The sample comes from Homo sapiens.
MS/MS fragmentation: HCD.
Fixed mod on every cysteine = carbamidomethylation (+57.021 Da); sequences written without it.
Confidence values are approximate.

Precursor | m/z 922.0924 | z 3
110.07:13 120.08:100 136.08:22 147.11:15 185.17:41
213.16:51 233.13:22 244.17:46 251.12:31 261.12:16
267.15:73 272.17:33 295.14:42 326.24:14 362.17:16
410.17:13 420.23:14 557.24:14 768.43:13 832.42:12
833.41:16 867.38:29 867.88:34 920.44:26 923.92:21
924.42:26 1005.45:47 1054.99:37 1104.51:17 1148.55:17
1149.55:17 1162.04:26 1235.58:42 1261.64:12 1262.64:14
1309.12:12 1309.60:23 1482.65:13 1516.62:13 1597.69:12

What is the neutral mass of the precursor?
Mass (neutral) 2763.255 Da, computed as (m/z − 1.00728) × 3.

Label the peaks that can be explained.
147.11 -> y1 +K, 420.23 -> y3 +SW, 1482.65 -> y12, 867.38 -> y14++ +HN, 923.92 -> y15++ +I, 1005.45 -> y16++ +Y, 1054.99 -> y17++ +V, 1104.51 -> y18++ +V, 1162.04 -> y19++ +D, 1235.58 -> y20++ +F, 1309.12 -> y21++ +F, 295.14 -> b2 +FF, 557.24 -> b4 +FD, 1309.60 -> b21++, 267.15 -> a2, 362.17 -> internal-FDV, 410.17 -> internal-FFD, 110.07 -> imm(H), 120.08 -> imm(F), 136.08 -> imm(Y), 867.88 -> y14++ M+1, 924.42 -> y15++ M+1

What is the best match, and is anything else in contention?
FFFDVVYIHNGTEEKEEEMSWK (99%)

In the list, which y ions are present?
y1, y3, y12, y14, y15, y16, y17, y18, y19, y20 and y21.